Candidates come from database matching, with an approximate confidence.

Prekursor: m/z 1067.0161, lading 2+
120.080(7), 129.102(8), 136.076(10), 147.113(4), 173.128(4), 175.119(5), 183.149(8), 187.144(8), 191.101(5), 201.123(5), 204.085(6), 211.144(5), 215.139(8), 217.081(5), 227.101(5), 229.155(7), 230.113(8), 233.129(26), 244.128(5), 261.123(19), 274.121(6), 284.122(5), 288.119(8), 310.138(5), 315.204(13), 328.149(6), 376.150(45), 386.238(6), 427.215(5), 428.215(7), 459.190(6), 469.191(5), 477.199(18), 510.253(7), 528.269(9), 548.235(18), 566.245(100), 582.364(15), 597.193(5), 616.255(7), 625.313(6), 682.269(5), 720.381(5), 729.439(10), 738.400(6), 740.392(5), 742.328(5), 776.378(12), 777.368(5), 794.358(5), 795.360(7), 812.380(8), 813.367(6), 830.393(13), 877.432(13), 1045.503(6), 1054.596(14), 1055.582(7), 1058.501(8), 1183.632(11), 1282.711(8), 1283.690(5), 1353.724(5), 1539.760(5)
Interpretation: TISLDDNAPETVTPIPYDTA
Confidence: 90%
PTMs: none
Protein match: 60S ribosomal protein L21A (RPL21A, A0ABP0B8H9)
Precursor neutral mass: 2132.018 Da
Peak annotations:
- 191.101: y2+
- 469.191: y4+
- 566.245: y5+
- 776.378: y7+
- 877.432: y8+
- 215.139: b2+
- 830.393: b8+
- 288.119: y3-H2O+
- 548.235: y5-H2O+
- 742.328: b7-NH3+
- 812.380: b8-H2O+
- 813.367: b8-NH3+
- 187.144: a2+
- 1058.501: p-NH3++
- 310.138: int(PET-H2O)
- 328.149: int(PET)
- 376.150: int(PYD)
- 427.215: int(PETV)
- 477.199: int(PYDT)
- 528.269: int(PETVT)
- 136.076: imm. Y

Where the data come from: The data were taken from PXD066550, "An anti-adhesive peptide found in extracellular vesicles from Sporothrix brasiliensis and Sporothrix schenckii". The sample was prepared from Sporothrix sp. Proteolysis: trypsin. Tandem mass spectra were obtained on Orbitrap Exploris 480 by means of HCD fragmentation.